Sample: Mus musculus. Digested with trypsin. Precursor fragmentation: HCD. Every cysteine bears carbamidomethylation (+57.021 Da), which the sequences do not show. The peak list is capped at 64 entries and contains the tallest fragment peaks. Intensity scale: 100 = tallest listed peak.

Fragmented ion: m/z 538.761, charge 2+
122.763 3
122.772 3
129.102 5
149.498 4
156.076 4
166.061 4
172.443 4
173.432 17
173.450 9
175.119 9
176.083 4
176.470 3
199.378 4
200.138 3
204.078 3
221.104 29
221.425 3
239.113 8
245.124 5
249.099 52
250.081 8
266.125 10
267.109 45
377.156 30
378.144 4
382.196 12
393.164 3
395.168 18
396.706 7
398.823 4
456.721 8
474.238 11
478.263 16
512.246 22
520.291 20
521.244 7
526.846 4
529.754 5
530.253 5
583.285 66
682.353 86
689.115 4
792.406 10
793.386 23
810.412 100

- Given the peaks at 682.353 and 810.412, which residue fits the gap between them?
  That is a gap of 128.059, so it matches glutamine (Q) (residue mass 128.059).

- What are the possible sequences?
  EHQVASYSR, 99%

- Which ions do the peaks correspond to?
  m/z 175.12: y1
m/z 239.11: a2
m/z 245.12: y2-NH3
m/z 249.10: b2-H2O
m/z 266.13: internal-HQ
m/z 267.11: b2
m/z 377.16: b3-H2O
m/z 378.14: b3-NH3
m/z 395.17: b3
m/z 396.71: y7-H2O++
m/z 474.24: y8++
m/z 512.25: y4
m/z 529.75: parent-H2O++
m/z 530.25: parent-H2O++ 13C
m/z 583.29: y5
m/z 682.35: y6
m/z 792.41: y7-H2O
m/z 793.39: y7-NH3
m/z 810.41: y7